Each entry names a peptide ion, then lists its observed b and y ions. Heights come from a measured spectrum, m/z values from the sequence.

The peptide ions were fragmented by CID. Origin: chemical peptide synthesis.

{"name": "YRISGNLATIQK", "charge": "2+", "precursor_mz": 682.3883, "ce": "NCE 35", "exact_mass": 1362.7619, "masses": [673.424,1089.605,875.473,976.521,1217.664,609.336,275.171,489.303,804.436,388.255,545.306,1044.605,600.857,691.352,560.340,931.521,320.172,438.240,394.237,433.256,488.764,402.722,466.264,520.288,577.309,844.489,1200.706,422.748,787.467], "heights": [1.000,0.833,0.463,0.426,0.426,0.259,0.222,0.222,0.204,0.167,0.148,0.148,0.111,0.111,0.093,0.093,0.074,0.074,0.056,0.056,0.056,0.037,0.037,0.037,0.037,0.037,0.037,0.019,0.019], "annotation": ["y_6","b_10","b_8","b_9","b_11","b_11++","y_2","y_4","b_7","y_3","b_10++","y_10","y_11++","b_6","y_5","y_9","b_2","b_8++","y_7++","b_3","b_9++","b_7++","y_9++","b_4","b_5","y_8","y_11","y_8++","y_7"]}

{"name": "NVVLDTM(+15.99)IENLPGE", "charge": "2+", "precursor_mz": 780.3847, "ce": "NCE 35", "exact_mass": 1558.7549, "masses": [1258.635,302.135,902.465,658.304,1145.551,771.388,1031.508,1019.471,1134.498,415.219,1247.582,313.187,541.298,642.346,918.424,426.271,529.262,789.381], "heights": [1.000,0.480,0.140,0.130,0.120,0.100,0.100,0.090,0.090,0.080,0.080,0.060,0.050,0.050,0.050,0.040,0.040,0.020], "annotation": ["b_11","y_3","b_8","y_6","b_10","y_7","b_9","y_9","y_10","y_4","y_11","b_3","b_5","b_6","y_8","b_4","y_5","b_7"]}

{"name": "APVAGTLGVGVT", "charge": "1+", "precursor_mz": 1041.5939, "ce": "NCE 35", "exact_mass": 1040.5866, "masses": [922.536,766.446,823.467,610.356,667.377,774.436,703.398,396.224,497.272,545.329,646.377,970.557], "heights": [1.000,0.520,0.200,0.130,0.070,0.060,0.030,0.020,0.020,0.020,0.020,0.020], "annotation": ["b_11","b_9","b_10","b_7","b_8","y_9","y_8","b_5","b_6","y_6","y_7","y_11"]}

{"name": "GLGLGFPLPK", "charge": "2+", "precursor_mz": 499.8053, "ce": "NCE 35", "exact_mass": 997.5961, "masses": [658.392,828.498,471.295,341.218,755.445,414.753,454.302,601.371,386.242,228.134,771.476,398.240,244.166,171.113,545.308,852.498,642.361,329.700,357.250,147.113,301.189], "heights": [1.000,0.600,0.540,0.400,0.360,0.310,0.270,0.260,0.250,0.190,0.190,0.180,0.160,0.150,0.150,0.070,0.060,0.040,0.040,0.030,0.030], "annotation": ["y_6","y_8","y_9++","b_4","b_8","y_8++","y_4","y_5","y_7++","b_3","y_7","b_5","y_2","b_2","b_6","b_9","b_7","y_6++","y_3","y_1","y_5++"]}

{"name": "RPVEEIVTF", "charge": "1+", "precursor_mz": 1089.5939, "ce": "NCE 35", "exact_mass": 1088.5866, "masses": [924.515,611.315,482.272,823.467,724.399,933.493,353.230,836.440], "heights": [1.000,0.760,0.430,0.400,0.250,0.080,0.030,0.020], "annotation": ["b_8","b_5","b_4","b_7","b_6","y_8","b_3","y_7"]}

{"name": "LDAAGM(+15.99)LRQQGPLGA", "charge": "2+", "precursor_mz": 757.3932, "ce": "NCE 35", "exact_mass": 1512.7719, "masses": [712.869,572.301,684.359,579.290,826.453,670.352,1100.552,575.249,414.235,542.293,1157.573,543.790,300.155,939.537,972.493,428.214,470.272,627.817,643.338,260.160,357.213,607.819,844.435,1086.572,371.193,1143.594,688.333,413.730,1214.631,229.118,486.750,1285.668,422.721], "heights": [1.000,0.500,0.500,0.487,0.474,0.346,0.321,0.308,0.205,0.205,0.192,0.179,0.167,0.167,0.167,0.141,0.141,0.128,0.128,0.115,0.115,0.115,0.115,0.115,0.090,0.090,0.064,0.038,0.038,0.026,0.026,0.026,0.013], "annotation": ["b_14++","y_11++","b_13++","b_11++","y_8","y_7","b_10","b_6","y_5","y_6","b_11","y_10++","b_3","y_9","b_9","b_5","y_9++","b_12++","y_13++","y_3","y_4","y_12++","b_8","y_10","b_4","y_11","b_7","y_8++","y_12","b_2","b_9++","y_13","b_8++"]}

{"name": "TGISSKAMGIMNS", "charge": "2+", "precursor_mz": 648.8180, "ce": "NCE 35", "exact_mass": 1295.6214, "masses": [946.503,776.397,1077.543,351.133,1025.475,596.297,521.239,574.320,938.443,539.275,833.419,851.411,569.783,723.316,220.093,272.160,359.193,464.217,446.225,473.755,417.213,469.725], "heights": [1.000,0.530,0.370,0.300,0.300,0.250,0.210,0.140,0.120,0.090,0.090,0.080,0.070,0.070,0.060,0.050,0.040,0.040,0.030,0.030,0.020,0.010], "annotation": ["b_10","b_8","b_11","y_3","y_10","b_12++","y_5","b_6","y_9","b_11++","b_9","y_8","y_11++","y_7","y_2","b_3","b_4","y_4","b_5","b_10++","b_9++","y_9++"]}

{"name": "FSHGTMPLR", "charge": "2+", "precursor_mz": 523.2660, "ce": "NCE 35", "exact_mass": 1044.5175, "masses": [406.216,674.365,617.344,372.167,449.732,516.296,385.256,661.276,429.188,811.424,871.413,175.119,379.668,530.236,758.329], "heights": [1.000,0.310,0.090,0.070,0.070,0.070,0.060,0.040,0.030,0.030,0.030,0.020,0.010,0.010,0.010], "annotation": ["y_7++","y_6","y_5","b_3","y_8++","y_4","y_3","b_6","b_4","y_7","b_8","y_1","b_7++","b_5","b_7"]}

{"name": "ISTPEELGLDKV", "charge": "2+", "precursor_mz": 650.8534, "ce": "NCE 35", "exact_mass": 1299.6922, "masses": [550.795,999.536,500.271,1100.583,531.314,773.440,246.181,361.208,592.314,1055.526,1187.615,474.292,770.393,902.483,940.499], "heights": [1.000,0.958,0.542,0.292,0.208,0.125,0.083,0.083,0.083,0.083,0.083,0.042,0.042,0.042,0.042], "annotation": ["y_10++","y_9","y_9++","y_10","y_5","y_7","y_2","y_3","b_11++","b_10","y_11","y_4","b_7","y_8","b_9"]}

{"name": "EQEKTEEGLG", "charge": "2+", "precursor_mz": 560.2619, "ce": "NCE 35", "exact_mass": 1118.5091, "masses": [522.746,733.373,605.278,862.415,375.187,431.711,495.741,515.246,246.145,466.204,504.230,931.400,189.123,874.379,258.108,367.190,387.151,616.294,745.336,437.693], "heights": [1.000,0.236,0.164,0.164,0.127,0.127,0.091,0.091,0.073,0.073,0.073,0.073,0.055,0.055,0.036,0.036,0.036,0.036,0.036,0.018], "annotation": ["b_9++","y_7","y_6","y_8","y_4","y_8++","y_9++","b_4","y_3","b_8++","y_5","b_8","y_2","b_7","b_2","y_7++","b_3","b_5","b_6","b_7++"]}